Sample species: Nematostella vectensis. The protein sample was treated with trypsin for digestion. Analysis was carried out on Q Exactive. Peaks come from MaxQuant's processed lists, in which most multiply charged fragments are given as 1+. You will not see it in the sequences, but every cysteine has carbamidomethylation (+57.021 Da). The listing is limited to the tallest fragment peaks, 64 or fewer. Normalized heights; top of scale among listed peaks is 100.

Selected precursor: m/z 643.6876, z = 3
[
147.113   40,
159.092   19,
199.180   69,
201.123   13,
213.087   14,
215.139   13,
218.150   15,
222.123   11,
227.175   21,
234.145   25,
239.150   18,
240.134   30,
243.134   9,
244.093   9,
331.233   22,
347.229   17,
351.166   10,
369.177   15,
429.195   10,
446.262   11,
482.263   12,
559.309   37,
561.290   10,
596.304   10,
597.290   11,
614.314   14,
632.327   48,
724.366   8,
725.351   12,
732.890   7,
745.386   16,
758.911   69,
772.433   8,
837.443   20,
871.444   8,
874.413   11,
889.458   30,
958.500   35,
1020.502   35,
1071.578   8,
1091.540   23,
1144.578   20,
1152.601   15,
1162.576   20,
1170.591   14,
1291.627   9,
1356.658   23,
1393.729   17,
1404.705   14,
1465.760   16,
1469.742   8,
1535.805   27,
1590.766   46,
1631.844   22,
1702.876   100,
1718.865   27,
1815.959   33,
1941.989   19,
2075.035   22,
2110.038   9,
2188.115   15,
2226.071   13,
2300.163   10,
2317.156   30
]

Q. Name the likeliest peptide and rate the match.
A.
1) LLADLRPYIEWPDISK	confident

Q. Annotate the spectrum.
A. 147.113 is y1, 159.092 is immonium W, 199.180 is a2, 227.175 is b2, 234.145 is y2, 347.229 is y3, 559.309 is y5, 745.386 is y6, 758.911 is y12++, 1631.844 is y13, 1702.876 is y14, 1815.959 is y15

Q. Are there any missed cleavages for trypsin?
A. No.

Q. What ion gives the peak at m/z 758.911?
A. The ion observed at m/z 758.911 is y12++. It represents the last 12 residues (LRPYIEWPDISK), charge 2+.

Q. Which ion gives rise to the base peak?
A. m/z 1702.876, ion y14, the last 14 residues (ADLRPYIEWPDISK), charge 1+.

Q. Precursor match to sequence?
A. The expected m/z is 643.6875, making the error +0.1 ppm.